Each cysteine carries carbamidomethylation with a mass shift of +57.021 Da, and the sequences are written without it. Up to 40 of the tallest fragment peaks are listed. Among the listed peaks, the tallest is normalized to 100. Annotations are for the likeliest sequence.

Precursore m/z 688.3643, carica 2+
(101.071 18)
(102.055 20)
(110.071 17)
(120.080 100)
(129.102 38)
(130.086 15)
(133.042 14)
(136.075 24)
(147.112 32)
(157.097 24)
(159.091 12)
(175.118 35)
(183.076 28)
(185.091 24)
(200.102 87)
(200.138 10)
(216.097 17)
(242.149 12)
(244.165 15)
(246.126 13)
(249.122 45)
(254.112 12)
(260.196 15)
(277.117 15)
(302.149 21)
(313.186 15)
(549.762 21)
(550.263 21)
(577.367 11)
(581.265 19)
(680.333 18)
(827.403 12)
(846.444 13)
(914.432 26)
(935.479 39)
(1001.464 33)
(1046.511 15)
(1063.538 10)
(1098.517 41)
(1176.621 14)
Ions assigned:
  101.071 Imm-Q
  102.055 Imm-E
  120.080 Imm-F
  129.102 y1-H2O
  130.086 y1-NH3
  147.112 y1
  183.076 b2-NH3
  200.102 b2
  242.149 QL internal
  260.196 y2
  313.186 b3
  577.367 y5
  935.479 y9
  1046.511 y10-NH3
  1063.538 y10
  1098.517 b11-H2O
  1176.621 y11
Call: AQLQGGEDGFLLK
ID confidence: 99%
Modifications: none
Molecular formula: C61H98N16O20
Theoretical neutral mass: 1374.7143 Da
Precursor error: -0.2 ppm
Order not fixed by the main ion series: A1-Q2, G5-D8, G9-L11
Likely interfering peptide: FEPSSFVNYER/2 at m/z 687.82, with y1 175.118, b2 277.117, y4 581.265, y5 680.333, y6 827.403, y7 914.432, y8 1001.464

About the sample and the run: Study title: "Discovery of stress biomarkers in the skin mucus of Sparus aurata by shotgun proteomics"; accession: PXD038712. In terms of species, the sample is from Sparus aurata. The sample: material: skin mucus; treatment: hypoxia. Cleavage enzyme: trypsin. What were the spectra measured on? Q Exactive.